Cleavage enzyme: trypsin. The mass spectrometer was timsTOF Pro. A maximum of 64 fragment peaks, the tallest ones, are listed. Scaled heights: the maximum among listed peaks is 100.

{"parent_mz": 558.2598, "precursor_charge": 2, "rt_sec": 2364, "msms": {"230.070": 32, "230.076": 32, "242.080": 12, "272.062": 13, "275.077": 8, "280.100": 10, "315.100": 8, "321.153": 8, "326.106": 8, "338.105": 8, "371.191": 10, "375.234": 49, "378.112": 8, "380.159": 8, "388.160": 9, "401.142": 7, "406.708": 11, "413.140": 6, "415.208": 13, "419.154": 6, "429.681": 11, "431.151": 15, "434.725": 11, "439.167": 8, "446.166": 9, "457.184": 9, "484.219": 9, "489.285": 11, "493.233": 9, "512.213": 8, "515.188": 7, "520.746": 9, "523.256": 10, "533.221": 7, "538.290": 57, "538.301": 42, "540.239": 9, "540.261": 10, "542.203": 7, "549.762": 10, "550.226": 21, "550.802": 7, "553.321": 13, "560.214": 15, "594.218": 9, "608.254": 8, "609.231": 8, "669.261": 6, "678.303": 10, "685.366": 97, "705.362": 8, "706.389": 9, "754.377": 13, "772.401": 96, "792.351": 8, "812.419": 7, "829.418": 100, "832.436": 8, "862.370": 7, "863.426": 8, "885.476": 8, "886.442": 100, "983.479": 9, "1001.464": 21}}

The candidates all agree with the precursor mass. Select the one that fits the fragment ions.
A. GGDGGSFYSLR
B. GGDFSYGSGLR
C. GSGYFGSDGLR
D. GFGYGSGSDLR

A fits best. Matched ions (b and y): 10 for A, 4 for B, 1 for C and 0 for D.

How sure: very high, 99%
Peak assignments:
* 375.23 = y3
* 538.30 = y4
* 685.37 = y5
* 772.40 = y6
* 829.42 = y7
* 415.21 = y7++
* 886.44 = y8
* 1001.46 = y9
* 230.08 = b3
* 431.15 = b6
* 754.38 = y6-H2O
* 434.73 = y8-H2O++
* 520.75 = y10-H2O++
* 326.11 = b5-H2O
* 413.14 = b6-H2O
* 560.21 = b7-H2O